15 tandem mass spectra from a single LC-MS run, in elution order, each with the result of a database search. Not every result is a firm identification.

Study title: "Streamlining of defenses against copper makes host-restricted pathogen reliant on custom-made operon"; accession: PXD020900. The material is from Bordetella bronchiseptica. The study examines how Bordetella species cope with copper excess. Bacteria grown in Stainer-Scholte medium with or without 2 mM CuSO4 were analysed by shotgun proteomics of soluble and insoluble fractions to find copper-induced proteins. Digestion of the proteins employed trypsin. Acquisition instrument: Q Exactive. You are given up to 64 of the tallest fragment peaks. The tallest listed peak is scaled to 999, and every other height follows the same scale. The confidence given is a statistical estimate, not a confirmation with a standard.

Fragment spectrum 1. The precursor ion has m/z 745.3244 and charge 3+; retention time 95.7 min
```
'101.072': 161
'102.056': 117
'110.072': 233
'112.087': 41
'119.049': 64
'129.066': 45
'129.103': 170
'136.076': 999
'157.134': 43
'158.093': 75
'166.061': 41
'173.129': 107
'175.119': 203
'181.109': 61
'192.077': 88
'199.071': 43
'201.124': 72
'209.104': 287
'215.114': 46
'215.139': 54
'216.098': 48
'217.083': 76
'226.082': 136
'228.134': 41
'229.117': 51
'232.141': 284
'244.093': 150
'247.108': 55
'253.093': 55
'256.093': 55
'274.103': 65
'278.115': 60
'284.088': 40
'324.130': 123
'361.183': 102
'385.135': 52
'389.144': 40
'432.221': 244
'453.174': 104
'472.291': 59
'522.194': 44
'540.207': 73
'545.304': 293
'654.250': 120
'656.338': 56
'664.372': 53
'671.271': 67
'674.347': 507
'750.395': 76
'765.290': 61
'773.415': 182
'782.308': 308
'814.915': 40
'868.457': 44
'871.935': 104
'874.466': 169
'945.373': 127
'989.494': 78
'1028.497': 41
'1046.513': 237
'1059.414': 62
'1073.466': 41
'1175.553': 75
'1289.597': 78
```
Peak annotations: 175.119 y(1) +R; 232.141 y(2) +G; 361.183 y(3) +E; 432.221 y(4) +A; 545.304 y(5) +I; 674.347 y(6) +E; 773.415 y(7) +V; 874.466 y(8) +T; 989.494 y(9) +D; 1046.513 y(10) +G; 1175.553 y(11) +E; 1289.597 y(12) +N; 209.104 b(2) +AH; 324.130 b(3) +D; 453.174 b(4) +E; 540.207 b(5) +S; 654.250 b(6) +N; 782.308 b(7) +Q; 945.373 b(8) +Y; 1059.414 b(9) +N; 158.093 y(1)-NH3; 215.114 y(2)-NH3; 656.338 y(6)-H2O; 1028.497 y(10)-H2O; 522.194 b(5)-H2O; 181.109 a(2); 173.129 internal TV-CO; 199.071 internal ES-H2O; 201.124 internal TV; 216.098 internal NE-CO; 217.083 internal ES; 226.082 internal NE-H2O; 229.117 internal VE; 244.093 internal NE; 253.093 internal HD; 256.093 internal GDT-H2O; 274.103 internal GDT; 278.115 internal YN; 101.072 imm. Q; 102.056 imm. E; 110.072 imm. H; 112.087 imm. R-NH3; 136.076 imm. Y
What it could be:
1. AHDESNQYNEGDTVEIAEGR, probability 99%
Mods: none
Source protein: Small ribosomal subunit protein uS17 (rpsQ, Q7WRB6)
Residues the ladder does not order: A1-H2

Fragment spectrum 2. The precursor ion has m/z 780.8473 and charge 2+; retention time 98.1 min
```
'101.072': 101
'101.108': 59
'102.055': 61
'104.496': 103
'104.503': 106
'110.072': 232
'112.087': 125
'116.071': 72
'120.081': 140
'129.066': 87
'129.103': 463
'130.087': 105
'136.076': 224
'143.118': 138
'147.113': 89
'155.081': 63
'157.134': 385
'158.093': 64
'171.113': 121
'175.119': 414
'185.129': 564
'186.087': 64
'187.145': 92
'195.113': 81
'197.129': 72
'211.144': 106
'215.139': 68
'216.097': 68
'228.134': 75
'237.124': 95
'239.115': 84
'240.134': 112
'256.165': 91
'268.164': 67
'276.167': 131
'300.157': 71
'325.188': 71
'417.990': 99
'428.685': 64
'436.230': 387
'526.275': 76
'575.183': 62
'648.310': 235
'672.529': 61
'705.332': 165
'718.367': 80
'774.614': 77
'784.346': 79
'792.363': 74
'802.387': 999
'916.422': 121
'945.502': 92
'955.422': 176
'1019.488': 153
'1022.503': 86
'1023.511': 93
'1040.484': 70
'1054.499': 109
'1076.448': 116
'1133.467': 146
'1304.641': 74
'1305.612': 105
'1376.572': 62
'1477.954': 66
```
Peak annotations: 175.119 y(1) +R; 436.230 y(4) +GGF; 648.310 y(6) +PD; 705.332 y(7) +G; 802.387 y(8) +P; 916.422 y(9) +N; 1076.448 y(10) +C[+57.0215]; 1133.467 y(11) +G; 1376.572 y(14) +AGN[+0.9840]; 185.129 b(2) +LA; 256.165 b(3) +A; 158.093 y(1)-NH3; 157.134 a(2); 101.072 internal AG-CO; 129.066 internal AG; 155.081 internal PG; 112.087 imm. R-NH3; 120.081 imm. F
What it could be:
1. LAAGN[+0.9840]GC[+57.0215]NPGPDGGFR, probability 90%
Mods: deamidation on N5 and carbamidomethylation on C7
Source protein: Scavenger mRNA decapping enzyme (L490_4685, A0ABR4RK26)
Residues the ladder does not order: L1-A2, G4-N5, P11-D12, G13-F15

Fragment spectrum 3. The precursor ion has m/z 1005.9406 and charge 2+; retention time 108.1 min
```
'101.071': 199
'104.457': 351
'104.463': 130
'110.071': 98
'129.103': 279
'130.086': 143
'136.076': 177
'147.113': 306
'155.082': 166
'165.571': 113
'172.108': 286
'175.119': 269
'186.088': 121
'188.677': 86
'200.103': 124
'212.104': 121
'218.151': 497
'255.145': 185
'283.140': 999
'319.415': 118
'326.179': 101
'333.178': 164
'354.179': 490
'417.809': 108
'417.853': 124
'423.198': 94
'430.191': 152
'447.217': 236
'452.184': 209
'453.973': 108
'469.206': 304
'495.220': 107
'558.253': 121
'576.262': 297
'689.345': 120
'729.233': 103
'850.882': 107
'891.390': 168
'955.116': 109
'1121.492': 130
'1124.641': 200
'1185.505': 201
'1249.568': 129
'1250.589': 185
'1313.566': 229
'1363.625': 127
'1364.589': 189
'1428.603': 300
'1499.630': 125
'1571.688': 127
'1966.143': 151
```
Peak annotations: 147.113 y(1) +K; 218.151 y(2) +A; 333.178 y(3) +D; 447.217 y(4) +N; 576.262 y(5) +E; 689.345 y(6) +I; 1185.505 y(10); 1313.566 y(12) +GA; 1428.603 y(13) +N[+0.9840]; 1499.630 y(14) +A; 891.390 y(17)^2+ +PGQ; 129.103 y(1)-H2O; 130.086 y(1)-NH3; 430.191 y(4)-NH3; 558.253 y(5)-H2O; 1249.568 y(12)-CH4SO; 1364.589 y(13)-CH4SO; 212.104 b(3)-H2O; 495.220 b(6)-NH3; 186.088 internal GAG; 283.140 internal PGQ; 354.179 internal APGQ; 469.206 internal PGQAN[+0.9840]; 101.071 imm. Q; 136.076 imm. Y
What it could be:
1. ASAPGQAN[+0.9840]GAGYM[+15.9949]EIENDAK, probability 99%
Mods: deamidation on N8 and oxidation on M13
Source protein: PF04314 family protein (L490_5089, A0ABR4RFT4)
Residues the ladder does not order: A1-A3, P4-Q6, G9-A10, G11-E14

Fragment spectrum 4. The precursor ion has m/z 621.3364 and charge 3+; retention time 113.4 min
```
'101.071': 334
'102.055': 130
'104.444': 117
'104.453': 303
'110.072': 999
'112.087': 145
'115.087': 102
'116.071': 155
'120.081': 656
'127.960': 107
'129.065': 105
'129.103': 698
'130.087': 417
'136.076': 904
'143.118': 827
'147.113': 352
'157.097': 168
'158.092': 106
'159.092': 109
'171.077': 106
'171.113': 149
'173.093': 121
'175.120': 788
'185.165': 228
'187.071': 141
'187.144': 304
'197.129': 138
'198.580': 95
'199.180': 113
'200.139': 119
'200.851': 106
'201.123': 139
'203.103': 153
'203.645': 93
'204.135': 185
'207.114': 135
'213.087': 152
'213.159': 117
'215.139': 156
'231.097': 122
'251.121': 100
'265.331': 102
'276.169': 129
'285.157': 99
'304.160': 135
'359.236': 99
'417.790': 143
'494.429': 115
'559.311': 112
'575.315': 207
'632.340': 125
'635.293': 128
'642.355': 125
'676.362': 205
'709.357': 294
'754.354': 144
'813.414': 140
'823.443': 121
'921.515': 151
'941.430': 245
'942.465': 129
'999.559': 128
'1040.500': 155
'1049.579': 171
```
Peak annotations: -
What it could be: unknown

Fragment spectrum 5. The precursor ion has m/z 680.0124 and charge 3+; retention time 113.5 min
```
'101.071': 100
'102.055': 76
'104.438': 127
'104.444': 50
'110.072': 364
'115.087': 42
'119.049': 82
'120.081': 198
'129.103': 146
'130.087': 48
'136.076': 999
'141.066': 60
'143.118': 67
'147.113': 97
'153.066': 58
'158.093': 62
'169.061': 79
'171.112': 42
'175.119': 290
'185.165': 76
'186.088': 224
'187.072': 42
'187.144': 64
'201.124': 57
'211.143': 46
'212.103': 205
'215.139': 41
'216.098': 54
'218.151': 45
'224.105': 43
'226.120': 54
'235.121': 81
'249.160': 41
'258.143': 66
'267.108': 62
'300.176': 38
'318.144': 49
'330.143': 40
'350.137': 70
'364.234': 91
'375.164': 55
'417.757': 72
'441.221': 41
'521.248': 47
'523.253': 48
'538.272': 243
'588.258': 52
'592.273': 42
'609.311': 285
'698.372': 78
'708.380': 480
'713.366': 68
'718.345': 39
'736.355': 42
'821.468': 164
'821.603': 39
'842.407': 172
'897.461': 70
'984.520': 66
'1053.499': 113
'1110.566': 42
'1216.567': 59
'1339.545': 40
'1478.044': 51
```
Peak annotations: 175.119 y(1) +R; 441.221 y(3) +HE; 538.272 y(4) +P; 609.311 y(5) +A; 708.380 y(6) +V; 821.468 y(7) +I; 984.520 y(8) +Y; 364.234 b(3) +LLH; 713.366 b(6) +EGY; 842.407 b(7) +E; 1053.499 b(9) +PN; 1216.567 b(10) +Y; 158.093 y(1)-NH3; 521.248 y(4)-NH3; 143.118 internal VA-CO; 169.061 internal EG-H2O; 171.112 internal VA; 187.072 internal EG; 212.103 internal PN; 235.121 internal PH; 267.108 internal HE; 350.137 internal EGY; 375.164 internal PNY; 102.055 imm. E; 110.072 imm. H; 136.076 imm. Y
What it could be:
1. LLHEGYEPNYIVAPHER selected as M+1, probability 99%
Mods: none
Source protein: Heptosyltransferase domain protein (L490_3711, A0ABR4RLQ1)
Residues the ladder does not order: L1-H3, E4-Y6, P8-N9, H15-E16

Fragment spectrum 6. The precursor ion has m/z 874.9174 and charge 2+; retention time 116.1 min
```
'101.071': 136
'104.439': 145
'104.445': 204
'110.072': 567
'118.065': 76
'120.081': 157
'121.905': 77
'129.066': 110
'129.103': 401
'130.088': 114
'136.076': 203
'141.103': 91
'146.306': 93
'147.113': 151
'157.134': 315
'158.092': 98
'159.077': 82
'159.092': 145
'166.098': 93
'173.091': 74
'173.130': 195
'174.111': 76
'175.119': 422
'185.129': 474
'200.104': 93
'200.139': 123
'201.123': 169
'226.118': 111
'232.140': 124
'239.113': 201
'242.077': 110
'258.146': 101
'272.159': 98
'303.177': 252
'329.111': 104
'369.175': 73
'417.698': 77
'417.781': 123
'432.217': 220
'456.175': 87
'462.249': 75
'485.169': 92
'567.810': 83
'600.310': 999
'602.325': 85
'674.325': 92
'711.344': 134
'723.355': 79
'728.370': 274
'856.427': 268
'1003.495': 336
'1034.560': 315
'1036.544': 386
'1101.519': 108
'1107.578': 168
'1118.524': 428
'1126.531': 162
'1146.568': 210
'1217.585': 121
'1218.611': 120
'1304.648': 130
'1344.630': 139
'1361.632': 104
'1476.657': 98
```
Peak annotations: 175.119 y(1) +R; 232.140 y(2) +G; 303.177 y(3) +A; 432.217 y(4) +E; 600.310 y(6) +PA; 728.370 y(7) +Q; 856.427 y(8) +Q; 1003.495 y(9) +F; 1118.524 y(10) +D; 1217.585 y(11) +V; 1361.632 y(13) +GS; 1476.657 y(14) +D; 185.129 b(2) +LA; 272.159 b(3) +S; 158.092 y(1)-NH3; 711.344 y(7)-NH3; 1344.630 y(13)-NH3; 369.175 b(4)-H2O; 157.134 a(2); 129.066 internal AG; 159.077 internal AS; 226.118 internal QP; 101.071 imm. Q; 120.081 imm. F
What it could be:
1. LASDGSVDFQQPAEAGR selected as M+1, probability 99%
Mods: none
Residues the ladder does not order: L1-A2, G5-S6, P12-A13

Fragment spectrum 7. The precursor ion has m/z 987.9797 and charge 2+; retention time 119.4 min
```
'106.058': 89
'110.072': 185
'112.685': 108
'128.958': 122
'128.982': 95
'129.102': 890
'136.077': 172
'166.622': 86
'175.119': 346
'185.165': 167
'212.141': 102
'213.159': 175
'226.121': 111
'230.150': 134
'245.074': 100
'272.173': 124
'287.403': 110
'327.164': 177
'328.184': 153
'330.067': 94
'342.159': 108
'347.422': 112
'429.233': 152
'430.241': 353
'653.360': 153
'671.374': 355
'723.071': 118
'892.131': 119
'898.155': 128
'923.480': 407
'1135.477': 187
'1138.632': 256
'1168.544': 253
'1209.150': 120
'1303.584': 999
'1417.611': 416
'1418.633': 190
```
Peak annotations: 175.119 y(1) +R; 272.173 y(2) +P; 430.241 y(4) +SA; 1135.477 y(10); 1303.584 y(12) +PA; 1417.611 y(13) +N; 213.159 b(2) +VL; 328.184 b(3) +D; 429.233 b(4) +T; 671.374 b(6) +KN; 653.360 b(6)-H2O; 185.165 a(2); 212.141 internal TK-H2O; 230.150 internal TK
What it could be:
1. VLDTKNPAMQEMADSAPR selected as M+1, probability 99%
Mods: none
Source protein: Histidine--tRNA ligase (hisS, Q7WHN1)
Residues the ladder does not order: V1-L2, P7-A8, M9-D14, S15-A16

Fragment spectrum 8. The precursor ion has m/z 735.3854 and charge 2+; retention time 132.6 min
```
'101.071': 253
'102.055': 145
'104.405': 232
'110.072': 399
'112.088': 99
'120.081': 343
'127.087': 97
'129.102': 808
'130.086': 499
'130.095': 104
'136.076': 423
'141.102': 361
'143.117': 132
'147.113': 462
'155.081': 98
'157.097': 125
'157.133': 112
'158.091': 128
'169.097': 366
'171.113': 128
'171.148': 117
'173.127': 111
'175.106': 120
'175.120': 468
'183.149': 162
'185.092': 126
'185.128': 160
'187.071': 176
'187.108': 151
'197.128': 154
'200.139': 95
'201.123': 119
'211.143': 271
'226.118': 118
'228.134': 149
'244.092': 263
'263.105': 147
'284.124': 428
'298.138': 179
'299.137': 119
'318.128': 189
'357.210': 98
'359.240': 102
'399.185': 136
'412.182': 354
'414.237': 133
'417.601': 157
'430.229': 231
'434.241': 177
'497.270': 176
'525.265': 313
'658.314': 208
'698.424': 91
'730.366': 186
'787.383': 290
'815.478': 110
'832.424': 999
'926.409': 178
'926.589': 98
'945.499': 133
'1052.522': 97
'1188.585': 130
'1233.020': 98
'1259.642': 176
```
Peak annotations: 147.113 y(1) +K; 434.241 y(3) +C[+71.0371]L; 832.424 y(7); 945.499 y(8) +L; 1188.585 y(10) +DQ; 1259.642 y(11) +A; 211.143 b(2) +IP; 525.265 b(5) +ADQ; 129.102 y(1)-H2O; 130.086 y(1)-NH3; 183.149 a(2); 497.270 a(5); 284.124 internal PAD; 399.185 internal PATE; 412.182 internal PADQ; 101.071 imm. Q; 102.055 imm. E
What it could be:
1. IPADQLPATEC[+71.0371]LK, probability 75%
2. something else, probability 25%

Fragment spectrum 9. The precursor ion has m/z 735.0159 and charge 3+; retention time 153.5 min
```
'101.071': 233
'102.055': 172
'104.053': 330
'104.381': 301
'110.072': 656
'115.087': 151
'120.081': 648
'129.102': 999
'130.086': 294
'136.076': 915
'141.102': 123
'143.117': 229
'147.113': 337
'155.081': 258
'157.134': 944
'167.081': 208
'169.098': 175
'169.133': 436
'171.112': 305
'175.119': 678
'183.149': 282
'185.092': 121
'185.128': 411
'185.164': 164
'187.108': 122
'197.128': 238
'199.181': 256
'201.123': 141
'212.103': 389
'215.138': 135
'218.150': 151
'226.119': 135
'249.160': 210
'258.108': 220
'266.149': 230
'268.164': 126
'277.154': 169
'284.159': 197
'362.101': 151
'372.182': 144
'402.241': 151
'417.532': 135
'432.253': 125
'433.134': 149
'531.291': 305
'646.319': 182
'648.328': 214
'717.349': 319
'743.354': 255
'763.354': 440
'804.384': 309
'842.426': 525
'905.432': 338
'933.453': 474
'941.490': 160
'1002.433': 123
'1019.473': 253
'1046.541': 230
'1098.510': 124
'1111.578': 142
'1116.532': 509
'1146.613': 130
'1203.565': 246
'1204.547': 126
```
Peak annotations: 175.119 y(1) +R; 402.241 y(3) +VQ; 531.291 y(4) +E; 266.149 y(4)^2+; 646.319 y(5) +D; 717.349 y(6) +A; 804.384 y(7) +S; 905.432 y(8) +T; 1019.473 y(9) +N; 1116.532 y(10) +P; 1203.565 y(11) +S; 185.128 b(2) +AI; 1002.433 y(9)-NH3; 1098.510 y(10)-H2O; 157.134 a(2); 268.164 internal APV; 284.159 internal PVS; 362.101 internal MDD; 101.071 imm. Q; 102.055 imm. E; 104.053 imm. M
What it could be:
1. AIMDDAPVSVSPNTSADEVQR selected as M+1, probability 99%
Mods: none
Source protein: CBS domain protein (L490_1908, A0ABR4RDF1)
Residues the ladder does not order: A1-I2, M3-V10, V19-Q20

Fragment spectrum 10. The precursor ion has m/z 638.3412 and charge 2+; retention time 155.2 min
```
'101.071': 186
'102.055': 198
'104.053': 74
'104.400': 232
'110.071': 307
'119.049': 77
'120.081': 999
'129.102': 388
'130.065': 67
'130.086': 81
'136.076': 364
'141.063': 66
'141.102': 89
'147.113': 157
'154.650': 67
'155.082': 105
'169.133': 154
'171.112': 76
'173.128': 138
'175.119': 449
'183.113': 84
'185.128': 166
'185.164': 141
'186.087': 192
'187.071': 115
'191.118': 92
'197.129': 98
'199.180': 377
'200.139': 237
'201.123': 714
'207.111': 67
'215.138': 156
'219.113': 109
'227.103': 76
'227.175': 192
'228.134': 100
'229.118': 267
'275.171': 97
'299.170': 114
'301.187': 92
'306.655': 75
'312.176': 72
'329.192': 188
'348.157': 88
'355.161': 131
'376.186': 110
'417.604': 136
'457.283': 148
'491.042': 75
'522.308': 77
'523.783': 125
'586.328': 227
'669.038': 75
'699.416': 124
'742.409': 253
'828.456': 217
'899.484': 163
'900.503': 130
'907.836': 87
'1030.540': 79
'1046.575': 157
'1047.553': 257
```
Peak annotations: 175.119 y(1) +R; 329.192 y(3) +PG; 457.283 y(4) +K; 586.328 y(5) +E; 699.416 y(6) +L; 828.456 y(7) +E; 899.484 y(8) +A; 1046.575 y(9) +F; 523.783 y(9)^2+; 229.118 b(2) +DI; 376.186 b(3) +F; 201.123 a(2); 348.157 internal FAE; 102.055 imm. E; 120.081 imm. F
What it could be:
1. DIFAELEKPGR selected as M+1, probability 99%
Mods: none
Source protein: Protein tex (tex, A0ABR4RHD6)
Residues the ladder does not order: D1-I2, P9-G10

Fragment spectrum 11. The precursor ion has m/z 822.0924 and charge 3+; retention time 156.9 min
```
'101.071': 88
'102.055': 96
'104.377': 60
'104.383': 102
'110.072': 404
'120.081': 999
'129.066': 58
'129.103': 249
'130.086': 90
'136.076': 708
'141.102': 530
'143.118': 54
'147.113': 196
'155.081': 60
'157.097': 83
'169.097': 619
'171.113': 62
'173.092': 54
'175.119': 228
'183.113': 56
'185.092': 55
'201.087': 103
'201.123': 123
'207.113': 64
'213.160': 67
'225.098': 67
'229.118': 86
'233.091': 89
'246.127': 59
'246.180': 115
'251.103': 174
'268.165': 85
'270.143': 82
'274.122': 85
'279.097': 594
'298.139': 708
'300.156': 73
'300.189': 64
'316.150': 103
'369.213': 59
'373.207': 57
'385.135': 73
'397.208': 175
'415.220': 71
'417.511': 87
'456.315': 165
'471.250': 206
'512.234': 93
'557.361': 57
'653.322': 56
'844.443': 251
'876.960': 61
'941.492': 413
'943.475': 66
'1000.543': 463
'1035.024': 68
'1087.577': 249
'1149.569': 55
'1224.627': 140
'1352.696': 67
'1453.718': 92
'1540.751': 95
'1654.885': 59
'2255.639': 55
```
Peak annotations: 175.119 y(1) +R; 1000.543 y(9); 1087.577 y(10) +S; 1224.627 y(11) +H; 1352.696 y(12) +Q; 1453.718 y(13) +T; 1540.751 y(14) +S; 876.960 y(16)^2+ +VL; 169.097 b(2) +PA; 298.139 b(3) +E; 397.208 b(4) +V; 512.234 b(5) +D; 141.102 a(2); 270.143 a(3); 369.213 a(4); 300.156 internal AEV; 300.189 internal TVV; 316.150 internal VDT; 415.220 internal VDTV; 101.071 imm. Q; 102.055 imm. E; 110.072 imm. H
What it could be:
1. PAEVDTVVLSTQHSPEISQASIR, probability 99%
Mods: none
Source protein: S-adenosylmethionine synthase (metK, Q7WQX8)
Residues the ladder does not order: P1-A2, T6-V7, V8-L9, P15-I22

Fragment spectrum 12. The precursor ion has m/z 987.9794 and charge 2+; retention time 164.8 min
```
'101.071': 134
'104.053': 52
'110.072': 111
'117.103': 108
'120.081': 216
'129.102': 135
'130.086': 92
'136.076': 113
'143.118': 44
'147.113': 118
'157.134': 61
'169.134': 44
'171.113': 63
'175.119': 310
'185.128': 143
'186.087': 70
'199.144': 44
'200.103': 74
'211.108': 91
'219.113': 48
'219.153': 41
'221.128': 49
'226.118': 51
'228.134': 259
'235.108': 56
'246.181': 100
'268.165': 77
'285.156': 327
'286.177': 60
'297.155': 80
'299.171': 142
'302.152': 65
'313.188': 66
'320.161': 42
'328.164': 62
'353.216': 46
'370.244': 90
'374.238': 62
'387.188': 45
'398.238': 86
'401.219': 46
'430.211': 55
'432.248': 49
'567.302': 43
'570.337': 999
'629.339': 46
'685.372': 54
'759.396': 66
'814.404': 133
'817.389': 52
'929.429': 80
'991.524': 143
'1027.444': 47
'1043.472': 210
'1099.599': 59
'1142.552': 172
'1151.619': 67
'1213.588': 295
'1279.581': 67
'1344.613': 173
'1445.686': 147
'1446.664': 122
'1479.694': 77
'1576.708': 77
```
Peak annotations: 175.119 y(1) +R; 570.337 y(5); 685.372 y(6) +D; 814.404 y(7) +E; 929.429 y(8) +D; 1043.472 y(9) +N; 1142.552 y(10) +V; 1213.588 y(11) +A; 1344.613 y(12) +M; 1445.686 y(13) +T; 1576.708 y(14) +M; 228.134 b(2) +VQ; 285.156 b(3) +G; 398.238 b(4) +L; 211.108 b(2)-NH3; 370.244 a(4); 143.118 internal GL-CO; 171.113 internal GL; 186.087 internal QG; 200.103 internal QA; 226.118 internal PQ; 297.155 internal PQA; 299.171 internal QGL; 302.152 internal GLM; 430.211 internal QGLM; 101.071 imm. Q; 104.053 imm. M
What it could be:
1. VQGLMTMAVNDEDPQAVR selected as M+1, probability 99%
Mods: none
Source protein: Pyridoxal phosphate homeostasis protein (L490_5091, A0ABR4RF51)
Residues the ladder does not order: V1-Q2, P14-V17

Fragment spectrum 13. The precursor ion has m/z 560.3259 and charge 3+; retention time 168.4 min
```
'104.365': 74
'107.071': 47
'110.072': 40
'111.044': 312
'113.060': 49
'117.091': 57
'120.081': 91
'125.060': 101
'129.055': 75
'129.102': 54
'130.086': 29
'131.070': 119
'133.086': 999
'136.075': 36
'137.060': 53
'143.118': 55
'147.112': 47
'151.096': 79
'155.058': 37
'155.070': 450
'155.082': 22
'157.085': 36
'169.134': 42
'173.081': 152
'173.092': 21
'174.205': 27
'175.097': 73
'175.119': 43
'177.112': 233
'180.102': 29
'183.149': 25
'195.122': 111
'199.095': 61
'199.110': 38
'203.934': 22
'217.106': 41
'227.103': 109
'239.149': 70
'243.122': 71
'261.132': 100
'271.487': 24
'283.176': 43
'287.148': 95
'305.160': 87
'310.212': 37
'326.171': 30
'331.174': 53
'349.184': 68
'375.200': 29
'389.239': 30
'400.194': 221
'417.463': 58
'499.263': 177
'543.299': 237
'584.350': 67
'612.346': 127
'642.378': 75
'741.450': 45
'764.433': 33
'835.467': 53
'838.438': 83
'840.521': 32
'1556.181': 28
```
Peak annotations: 147.112 y(1) +K; 389.239 y(3) +LE; 195.122 y(3)^2+; 642.378 y(6) +GPV; 741.450 y(7) +V; 840.521 y(8) +V; 400.194 b(4); 499.263 b(5) +V; 612.346 b(6) +I; 838.438 b(8) +PE; 129.102 y(1)-H2O; 130.086 y(1)-NH3; 584.350 a(6)
What it could be:
1. RAGDVIPEVVGPVLEK selected as M+1, probability 99%
Mods: none
Source protein: DNA ligase (ligA, Q7WCJ7)
Residues the ladder does not order: R1-D4, P7-E8, G11-V13, L14-E15

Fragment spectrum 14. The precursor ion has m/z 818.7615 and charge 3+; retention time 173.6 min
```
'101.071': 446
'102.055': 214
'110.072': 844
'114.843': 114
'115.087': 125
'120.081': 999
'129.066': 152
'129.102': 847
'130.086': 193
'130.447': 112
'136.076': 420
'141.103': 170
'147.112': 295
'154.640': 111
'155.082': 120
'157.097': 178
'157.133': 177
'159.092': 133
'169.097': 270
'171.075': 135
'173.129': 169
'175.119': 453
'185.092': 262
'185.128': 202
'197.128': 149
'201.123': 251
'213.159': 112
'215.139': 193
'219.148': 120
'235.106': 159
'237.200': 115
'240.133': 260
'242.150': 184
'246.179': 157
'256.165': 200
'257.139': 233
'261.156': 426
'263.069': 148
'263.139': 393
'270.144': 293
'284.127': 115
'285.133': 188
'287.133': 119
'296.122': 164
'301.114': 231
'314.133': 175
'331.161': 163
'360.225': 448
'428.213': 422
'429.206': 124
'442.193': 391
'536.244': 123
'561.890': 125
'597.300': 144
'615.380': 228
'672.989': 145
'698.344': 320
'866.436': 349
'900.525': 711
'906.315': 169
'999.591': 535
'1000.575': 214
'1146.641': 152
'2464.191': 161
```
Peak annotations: 147.112 y(1) +K; 261.156 y(2) +N; 360.225 y(3) +V; 615.380 y(6) +AAI; 900.525 y(9) +DGI; 999.591 y(10) +V; 1146.641 y(11) +F; 301.114 b(3) +GDQ; 429.206 b(4) +K; 597.300 b(6) +PA; 698.344 b(7) +T; 866.436 b(9) +PA; 129.102 y(1)-H2O; 130.086 y(1)-NH3; 242.150 internal GIA; 256.165 internal IAA; 270.144 internal PAT; 296.122 internal PSE-H2O; 314.133 internal PSE; 442.193 internal PSEQ; 101.071 imm. Q; 102.055 imm. E; 120.081 imm. F
What it could be:
1. GDQKPATPAPSEQFVDGIAAIVNK selected as M+1, probability 98%
Mods: none
Source protein: Chaperone SurA (surA, Q7WG19)
Residues the ladder does not order: G1-Q3, P5-A6, P8-A9, P10-Q13, D16-I18, A19-I21

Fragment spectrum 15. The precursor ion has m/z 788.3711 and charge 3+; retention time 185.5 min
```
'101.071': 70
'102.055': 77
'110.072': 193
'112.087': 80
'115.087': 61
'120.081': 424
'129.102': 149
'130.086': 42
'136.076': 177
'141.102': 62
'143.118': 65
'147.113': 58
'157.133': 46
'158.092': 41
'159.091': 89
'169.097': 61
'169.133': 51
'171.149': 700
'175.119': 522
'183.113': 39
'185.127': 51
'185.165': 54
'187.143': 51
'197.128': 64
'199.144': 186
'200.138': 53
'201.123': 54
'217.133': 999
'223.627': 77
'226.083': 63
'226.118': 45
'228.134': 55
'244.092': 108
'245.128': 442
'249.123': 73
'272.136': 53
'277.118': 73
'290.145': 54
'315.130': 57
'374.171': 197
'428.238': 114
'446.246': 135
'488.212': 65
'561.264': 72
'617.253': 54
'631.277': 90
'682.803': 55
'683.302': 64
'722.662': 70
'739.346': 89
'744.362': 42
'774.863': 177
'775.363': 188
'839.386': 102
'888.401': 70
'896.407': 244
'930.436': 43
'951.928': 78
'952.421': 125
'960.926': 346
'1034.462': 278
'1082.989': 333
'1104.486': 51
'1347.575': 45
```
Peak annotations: 175.119 y(1) +R; 290.145 y(2) +D; 446.246 y(3) +R; 223.627 y(3)^2+; 682.803 y(10)^2+; 739.346 y(11)^2+ +L; 774.863 y(12)^2+ +A; 839.386 y(13)^2+ +E; 896.407 y(14)^2+ +N; 960.926 y(15)^2+ +E; 1034.462 y(16)^2+ +F; 1082.989 y(17)^2+ +P; 199.144 b(2) +VV; 158.092 y(1)-NH3; 272.136 y(2)-H2O; 428.238 y(3)-H2O; 631.277 y(5)-NH3; 744.362 y(6)-NH3; 930.436 y(7)-NH3; 1104.486 y(8)-NH3; 1347.575 y(10)-NH3; 951.928 y(15)-H2O^2+; 952.421 y(15)-NH3^2+; 171.149 a(2); 157.133 internal AL-CO; 169.133 internal VP-CO; 183.113 internal IS-H2O; 185.127 internal AL; 197.128 internal VP; 200.138 internal LN-CO; 201.123 internal IS; 217.133 internal PF-CO; 226.083 internal EN-H2O; 228.134 internal LN; 244.092 internal EN; 245.128 internal PF; 249.123 internal FE-CO; 277.118 internal FE; 315.130 internal NEA; 374.171 internal PFE; 488.212 internal PFEN; 617.253 internal PFENE; 102.055 imm. E; 112.087 imm. R-NH3; 120.081 imm. F; 159.091 imm. W; 683.302 y(10)^2+ 13C; 775.363 y(12)^2+ 13C
What it could be:
1. VVPFENEALNEC[+71.0371]WISDRDR, probability 75%
2. something else, probability 25%